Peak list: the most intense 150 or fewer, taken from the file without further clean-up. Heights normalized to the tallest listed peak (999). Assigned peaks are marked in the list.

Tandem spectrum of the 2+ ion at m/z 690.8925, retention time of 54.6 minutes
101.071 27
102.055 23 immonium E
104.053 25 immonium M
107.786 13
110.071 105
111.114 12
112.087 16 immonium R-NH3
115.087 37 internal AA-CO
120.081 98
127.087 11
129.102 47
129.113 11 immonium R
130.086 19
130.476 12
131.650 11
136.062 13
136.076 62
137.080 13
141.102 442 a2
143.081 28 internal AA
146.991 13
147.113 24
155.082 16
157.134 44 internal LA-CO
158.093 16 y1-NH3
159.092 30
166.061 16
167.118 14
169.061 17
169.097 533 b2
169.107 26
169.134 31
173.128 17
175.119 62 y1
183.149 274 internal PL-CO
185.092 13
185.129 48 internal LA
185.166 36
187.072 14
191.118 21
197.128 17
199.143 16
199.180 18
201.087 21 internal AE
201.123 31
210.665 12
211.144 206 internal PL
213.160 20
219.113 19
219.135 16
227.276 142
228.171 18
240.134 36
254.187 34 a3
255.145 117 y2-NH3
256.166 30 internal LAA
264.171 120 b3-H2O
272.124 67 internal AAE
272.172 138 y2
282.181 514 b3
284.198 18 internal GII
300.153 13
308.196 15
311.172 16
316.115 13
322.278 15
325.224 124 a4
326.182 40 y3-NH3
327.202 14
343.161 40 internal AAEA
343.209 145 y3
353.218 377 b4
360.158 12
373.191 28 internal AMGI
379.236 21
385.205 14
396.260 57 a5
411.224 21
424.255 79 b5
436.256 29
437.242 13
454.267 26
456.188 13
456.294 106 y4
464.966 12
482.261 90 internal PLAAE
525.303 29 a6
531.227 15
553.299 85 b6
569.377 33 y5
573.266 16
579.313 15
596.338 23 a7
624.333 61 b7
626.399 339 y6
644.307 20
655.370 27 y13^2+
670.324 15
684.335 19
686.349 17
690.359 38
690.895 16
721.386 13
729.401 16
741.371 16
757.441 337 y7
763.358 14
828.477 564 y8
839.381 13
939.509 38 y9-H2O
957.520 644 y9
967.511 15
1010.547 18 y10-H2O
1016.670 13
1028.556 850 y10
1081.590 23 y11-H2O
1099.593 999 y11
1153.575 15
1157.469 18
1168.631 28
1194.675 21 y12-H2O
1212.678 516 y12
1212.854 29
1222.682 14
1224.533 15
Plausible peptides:
* APLAAEAMGIIAPR 90%
PTMs: none
Mass error: +7.9 ppm
Matched intensity: 83%
Backbone bonds with an ion: 13 of 13
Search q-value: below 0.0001
Neutral mass: 1379.770 Da

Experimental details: Proteolysis was carried out with trypsin. Note that fragmentation was by HCD.